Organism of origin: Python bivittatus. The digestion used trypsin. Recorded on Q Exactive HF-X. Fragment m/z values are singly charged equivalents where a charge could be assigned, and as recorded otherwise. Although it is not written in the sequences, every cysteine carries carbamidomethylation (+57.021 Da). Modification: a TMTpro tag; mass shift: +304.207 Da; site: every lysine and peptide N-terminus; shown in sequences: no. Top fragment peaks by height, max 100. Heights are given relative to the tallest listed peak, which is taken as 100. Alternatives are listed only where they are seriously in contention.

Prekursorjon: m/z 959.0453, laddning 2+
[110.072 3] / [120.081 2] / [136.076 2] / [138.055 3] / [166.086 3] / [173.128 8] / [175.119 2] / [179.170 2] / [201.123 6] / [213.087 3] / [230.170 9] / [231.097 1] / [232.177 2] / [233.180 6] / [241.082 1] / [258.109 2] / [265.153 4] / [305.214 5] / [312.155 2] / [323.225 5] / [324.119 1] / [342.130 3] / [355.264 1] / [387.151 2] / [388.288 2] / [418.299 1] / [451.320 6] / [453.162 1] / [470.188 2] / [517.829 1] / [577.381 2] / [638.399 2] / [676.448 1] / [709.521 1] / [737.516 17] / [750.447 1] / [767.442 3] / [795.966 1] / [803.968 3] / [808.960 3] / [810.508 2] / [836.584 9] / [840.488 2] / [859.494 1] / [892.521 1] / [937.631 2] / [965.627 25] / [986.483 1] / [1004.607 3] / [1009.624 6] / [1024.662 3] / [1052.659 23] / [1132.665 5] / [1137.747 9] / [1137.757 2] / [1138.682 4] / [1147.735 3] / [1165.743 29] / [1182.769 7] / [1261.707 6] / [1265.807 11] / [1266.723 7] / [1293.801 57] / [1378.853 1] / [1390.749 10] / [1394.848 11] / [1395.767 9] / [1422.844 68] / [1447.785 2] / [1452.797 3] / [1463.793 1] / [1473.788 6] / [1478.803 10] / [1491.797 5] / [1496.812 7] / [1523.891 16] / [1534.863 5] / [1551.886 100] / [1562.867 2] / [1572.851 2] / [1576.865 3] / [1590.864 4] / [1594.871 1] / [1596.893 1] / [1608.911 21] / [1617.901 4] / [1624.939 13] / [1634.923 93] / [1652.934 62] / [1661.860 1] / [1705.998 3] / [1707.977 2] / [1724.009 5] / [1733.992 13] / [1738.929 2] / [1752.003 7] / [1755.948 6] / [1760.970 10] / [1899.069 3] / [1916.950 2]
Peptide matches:
1. KVESLQEETVF (99%)
Mods: only the fixed ones
Molecular formula: C74[13C]14H143N15[15N]4O27
Monoisotopic mass: 1916.0752 Da
Precursor mass error: +0.4 ppm
Cleavages seen: 10 of 10
Protein match: Vimentin (VIM, A0A9F2NGZ5)
Position in protein: 214-224
Neutral mass: 1916.076 Da
Order not fixed by the main ion series: none
Explained peaks:
ion	m/z
y1	166.086
y2	265.153
b1	737.516
b2	836.584
b3	965.627
b4	1052.659
b5	1165.743
b6	1293.801
b7	1422.844
b8	1551.886
b9	1652.934
b10	1752.003
b5-H2O	1147.735
b6-H2O++	638.399
b8-NH3	1534.863
b8-H2O++	767.442
b9-H2O	1634.923
b10-H2O	1733.992
a1	709.521
a3	937.631
a4	1024.662
a5	1137.747
a6	1265.807
a7	1394.848
a8	1523.891
a9	1624.939
a10	1724.009
internal SL-CO	173.128
internal SL	201.123
internal ET-H2O	213.087
internal ET	231.097
internal QE	258.109
internal QEE	387.151
imm(F)	120.081
whole tag	305.214